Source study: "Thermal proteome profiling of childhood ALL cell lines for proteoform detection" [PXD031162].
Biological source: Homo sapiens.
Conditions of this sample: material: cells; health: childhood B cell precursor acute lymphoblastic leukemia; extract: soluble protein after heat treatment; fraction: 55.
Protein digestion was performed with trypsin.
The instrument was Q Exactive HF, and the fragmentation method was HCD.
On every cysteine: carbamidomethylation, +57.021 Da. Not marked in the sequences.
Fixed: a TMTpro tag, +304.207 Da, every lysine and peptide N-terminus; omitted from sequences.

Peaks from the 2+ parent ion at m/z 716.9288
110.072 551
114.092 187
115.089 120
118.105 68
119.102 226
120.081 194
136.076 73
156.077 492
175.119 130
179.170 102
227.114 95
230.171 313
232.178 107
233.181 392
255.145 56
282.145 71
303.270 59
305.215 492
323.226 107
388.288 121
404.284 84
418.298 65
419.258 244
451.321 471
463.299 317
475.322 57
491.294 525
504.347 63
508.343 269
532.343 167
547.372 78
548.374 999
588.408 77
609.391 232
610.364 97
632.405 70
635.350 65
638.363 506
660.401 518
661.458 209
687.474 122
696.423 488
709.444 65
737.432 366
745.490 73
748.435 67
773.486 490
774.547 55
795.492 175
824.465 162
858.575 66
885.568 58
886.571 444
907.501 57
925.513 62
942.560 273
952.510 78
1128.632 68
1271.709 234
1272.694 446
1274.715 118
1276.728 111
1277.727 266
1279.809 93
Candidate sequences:
* WFVSTGK | 0.99
Calculated mass: 1431.8371 Da
Precursor mass error: +4.1 ppm
Labelled peaks:
Imm-F	120.08
cleaved tag	305.22
y1	451.32
a1	463.30
b1	491.29
y2	508.34
y3	609.39
a2	610.36
b2	638.36
y4	696.42
a3	709.44
b3	737.43
y5	795.49
b4	824.47
b5-H2O	907.50
b5	925.51
y6	942.56